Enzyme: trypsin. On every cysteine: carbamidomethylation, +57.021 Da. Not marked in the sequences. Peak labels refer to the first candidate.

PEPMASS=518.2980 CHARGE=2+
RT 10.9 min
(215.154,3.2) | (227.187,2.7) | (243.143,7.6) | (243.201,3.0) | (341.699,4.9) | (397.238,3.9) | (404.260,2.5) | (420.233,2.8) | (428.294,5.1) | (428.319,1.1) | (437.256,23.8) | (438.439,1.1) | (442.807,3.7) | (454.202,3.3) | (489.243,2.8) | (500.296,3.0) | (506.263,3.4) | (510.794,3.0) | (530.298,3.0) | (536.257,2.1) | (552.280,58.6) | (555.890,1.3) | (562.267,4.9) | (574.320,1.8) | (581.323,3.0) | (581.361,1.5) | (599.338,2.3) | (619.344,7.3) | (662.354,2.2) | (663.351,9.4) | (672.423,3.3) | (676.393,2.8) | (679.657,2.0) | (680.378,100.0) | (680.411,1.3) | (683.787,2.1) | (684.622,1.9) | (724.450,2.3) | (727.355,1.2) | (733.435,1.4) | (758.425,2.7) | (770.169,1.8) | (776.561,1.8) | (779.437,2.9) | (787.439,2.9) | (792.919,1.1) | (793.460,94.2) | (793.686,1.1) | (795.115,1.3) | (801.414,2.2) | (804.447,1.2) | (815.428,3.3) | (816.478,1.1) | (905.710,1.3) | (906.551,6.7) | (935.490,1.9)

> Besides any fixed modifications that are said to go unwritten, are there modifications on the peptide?
No reportable modification.

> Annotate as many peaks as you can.
y3 +VYR 437.256, y4 +D 552.280, y5 +K 680.378, y6 +L 793.460, y6++ 397.238, y7 +L 906.551, b5 599.338, y3-NH3 420.233, y5-H2O 662.354, y5-NH3 663.351, b5-H2O 581.323, b6-H2O 680.411, internal KDVY 506.263

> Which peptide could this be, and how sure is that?
ELLKDVYR (confidence 99%)

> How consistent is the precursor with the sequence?
Since the calculated m/z is 518.2953, the error works out to +5.2 ppm.

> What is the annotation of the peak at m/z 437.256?
For m/z 437.256, the assignment is y3: the last 3 residues (VYR), charge 1+.